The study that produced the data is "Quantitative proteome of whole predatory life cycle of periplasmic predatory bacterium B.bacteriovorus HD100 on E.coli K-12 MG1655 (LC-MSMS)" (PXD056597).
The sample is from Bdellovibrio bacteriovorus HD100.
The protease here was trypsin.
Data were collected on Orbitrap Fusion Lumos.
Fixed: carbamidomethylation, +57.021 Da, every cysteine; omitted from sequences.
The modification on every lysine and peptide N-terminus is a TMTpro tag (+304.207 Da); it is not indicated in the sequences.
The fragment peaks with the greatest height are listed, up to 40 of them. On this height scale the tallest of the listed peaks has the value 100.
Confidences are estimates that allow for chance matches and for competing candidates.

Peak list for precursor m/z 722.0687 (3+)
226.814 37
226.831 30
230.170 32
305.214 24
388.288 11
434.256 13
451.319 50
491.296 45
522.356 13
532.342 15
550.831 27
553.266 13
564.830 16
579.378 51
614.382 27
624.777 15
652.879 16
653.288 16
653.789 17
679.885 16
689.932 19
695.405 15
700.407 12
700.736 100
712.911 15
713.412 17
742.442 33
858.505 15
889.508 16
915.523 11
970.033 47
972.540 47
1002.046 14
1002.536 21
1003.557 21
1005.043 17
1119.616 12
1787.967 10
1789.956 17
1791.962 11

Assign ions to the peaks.
451.319: y(1) +K, 522.356: y(2) +A, 579.378: y(3) +G, 742.442: y(4) +Y, 889.508: y(5) +F, 434.256: b(1) +E, 491.296: b(3)++ +KD, 564.830: b(4)++ +F, 972.540: y(6)-CH4SO, 1119.616: y(7)-CH4SO, 700.736: parent-CH4SO+++, 695.405: int KDF, 305.214: whole tag

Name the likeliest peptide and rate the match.
* EKDFM(+15.99)FYGAK (99%)

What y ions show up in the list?
y1, y2, y3, y4 and y5.